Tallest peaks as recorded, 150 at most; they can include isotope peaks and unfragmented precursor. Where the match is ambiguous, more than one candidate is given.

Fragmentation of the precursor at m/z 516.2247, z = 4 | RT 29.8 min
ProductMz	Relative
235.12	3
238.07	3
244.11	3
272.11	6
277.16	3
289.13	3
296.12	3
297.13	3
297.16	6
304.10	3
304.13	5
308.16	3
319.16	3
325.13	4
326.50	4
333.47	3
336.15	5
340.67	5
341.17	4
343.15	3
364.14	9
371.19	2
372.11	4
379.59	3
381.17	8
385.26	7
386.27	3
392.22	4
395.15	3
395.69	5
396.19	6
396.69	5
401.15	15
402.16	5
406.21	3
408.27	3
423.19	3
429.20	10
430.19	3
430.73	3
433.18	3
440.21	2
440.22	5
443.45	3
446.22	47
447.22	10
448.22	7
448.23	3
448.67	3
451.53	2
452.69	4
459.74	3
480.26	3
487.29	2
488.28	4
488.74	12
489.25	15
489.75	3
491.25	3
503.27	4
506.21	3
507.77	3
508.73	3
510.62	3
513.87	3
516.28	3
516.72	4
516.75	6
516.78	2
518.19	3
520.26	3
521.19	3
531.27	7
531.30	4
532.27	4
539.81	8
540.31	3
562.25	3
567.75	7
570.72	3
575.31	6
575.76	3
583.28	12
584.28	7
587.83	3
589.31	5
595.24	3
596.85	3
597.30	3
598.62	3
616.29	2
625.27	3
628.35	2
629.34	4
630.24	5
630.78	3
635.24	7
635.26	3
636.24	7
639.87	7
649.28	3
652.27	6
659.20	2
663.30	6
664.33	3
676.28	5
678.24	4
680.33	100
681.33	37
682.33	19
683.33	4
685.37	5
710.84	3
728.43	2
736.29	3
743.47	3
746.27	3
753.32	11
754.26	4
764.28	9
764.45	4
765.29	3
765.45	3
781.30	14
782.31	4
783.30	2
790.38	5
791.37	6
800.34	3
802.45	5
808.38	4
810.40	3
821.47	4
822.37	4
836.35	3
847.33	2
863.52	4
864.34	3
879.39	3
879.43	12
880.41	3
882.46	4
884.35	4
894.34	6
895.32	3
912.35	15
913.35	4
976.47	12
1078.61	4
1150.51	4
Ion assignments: b2 = 244.11; internal PC(+71.04) = 272.11; internal PAQ = 297.16; internal C(+71.04)E = 304.10; y5^2 = 340.67; y5^2 M+1 = 341.17; b3 = 381.17; y6-17^2 = 396.19; y6-17^2 M+1 = 396.69; internal PC(+71.04)E = 401.15; y3-17 = 429.20; y7^2 = 440.22; y3 = 446.22; y3 M+1 = 447.22; y3 M+2 = 448.23; y8^2 = 488.74; y9^2 = 575.76; y4 = 583.28; y4 M+1 = 584.28; b5 = 652.27; y5-17 = 663.30; y5 = 680.33; y5 M+1 = 681.33; y5 M+2 = 682.33; y5 M+3 = 683.33; a6 = 753.32; b6 = 781.30; y6-17 = 791.37; y6 = 808.38; y7 = 879.43; b7-18 = 894.34; b7 = 912.35; b7 M+1 = 913.35; y8 = 976.47; y9 = 1150.51
Peptide matches:
* WGHPC(+71.04)EMC(+71.04)PAQPHPC(+71.04)R: 99%
PTMs: propionamide on C5, propionamide on C8 and propionamide on C15 | Monoisotopic mass: 2060.8590 Da | Precursor mass error: +5.2 ppm | Intensity explained: 50% | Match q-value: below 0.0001 | Protein: Fibrillin-1 (FBN1, P35555) | Protein positions: 217-232 | Peptide ends: one end was not made by the enzyme | Residues whose order the peaks leave open: W1-G2, P4-C5, P14-R16

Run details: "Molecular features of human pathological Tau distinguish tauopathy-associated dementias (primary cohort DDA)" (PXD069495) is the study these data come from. Organism: Homo sapiens. Sample conditions: material: cerebral cortex; clinical group: Alzheimer disease; extract: sarkosyl-insoluble fraction. Proteins were cut into peptides with trypsin. Data acquired on timsTOF Pro.